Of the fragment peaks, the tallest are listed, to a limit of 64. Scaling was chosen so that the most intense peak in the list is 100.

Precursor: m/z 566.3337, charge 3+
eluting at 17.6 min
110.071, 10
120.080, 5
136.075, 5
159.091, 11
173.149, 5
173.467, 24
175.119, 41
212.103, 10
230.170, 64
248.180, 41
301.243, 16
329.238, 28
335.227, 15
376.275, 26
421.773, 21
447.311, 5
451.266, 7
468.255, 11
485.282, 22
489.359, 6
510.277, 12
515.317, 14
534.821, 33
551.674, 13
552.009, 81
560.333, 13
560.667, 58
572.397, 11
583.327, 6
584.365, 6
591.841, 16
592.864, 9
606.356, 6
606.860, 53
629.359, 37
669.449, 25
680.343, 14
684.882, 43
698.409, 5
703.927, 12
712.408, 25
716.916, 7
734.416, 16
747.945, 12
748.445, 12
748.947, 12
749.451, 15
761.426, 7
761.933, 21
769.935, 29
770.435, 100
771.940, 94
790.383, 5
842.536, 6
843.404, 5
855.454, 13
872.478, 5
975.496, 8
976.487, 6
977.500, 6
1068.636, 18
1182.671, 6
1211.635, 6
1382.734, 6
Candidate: [TMT6plex]-VWNPEK[TMT6plex]PNVR
Estimated confidence: very high, 99%
Other candidates: none in contention
Modified residues: a TMT 6/10/11-plex tag on the N-terminus and a TMT 6/10/11-plex tag on K6
Chemical formula: C72[13C]8H127N19[15N]2O19
Theoretical neutral mass: 1695.9826 Da
Error: -2.0 ppm
Matched intensity: 40%
From protein: WD40 repeat-containing protein (CTHT_0010010, G0S0H2)
Protein positions: 65-74
Species: Chaetomium thermophilum
Residues whose order the peaks leave open: P4-E5, P7-N8
Identified fragments:
| m/z | ion |
|---|---|
| 175.119 | y1 |
| 485.282 | y4 |
| 842.536 | y5 |
| 421.773 | y5²⁺ |
| 1068.636 | y7 |
| 534.821 | y7²⁺ |
| 1182.671 | y8 |
| 591.841 | y8²⁺ |
| 684.882 | y9²⁺ |
| 329.238 | b1 |
| 515.317 | b2 |
| 629.359 | b3 |
| 855.454 | b5 |
| 606.860 | b6²⁺ |
| 712.408 | b8²⁺ |
| 761.933 | b9²⁺ |
| 468.255 | y4-NH3 |
| 583.327 | y8-NH3²⁺ |
| 301.243 | a1 |
| 560.333 | precursor-H2O³⁺ |
| 159.091 | immonium W |
| 230.170 | tag ion |

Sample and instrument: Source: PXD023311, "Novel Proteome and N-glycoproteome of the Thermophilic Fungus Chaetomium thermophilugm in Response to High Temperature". Source species: Thermochaetoides thermophila. The sample: strain: CGMCC 3.17990; material: mycelium; medium: CCM medium; time: 3 days growth; temperature: 30, 50 and 55 °C mixed in one TMT set; fraction: 3. Proteolysis was carried out with trypsin. The measurements used Q Exactive Plus as the mass spectrometer and HCD for fragmentation.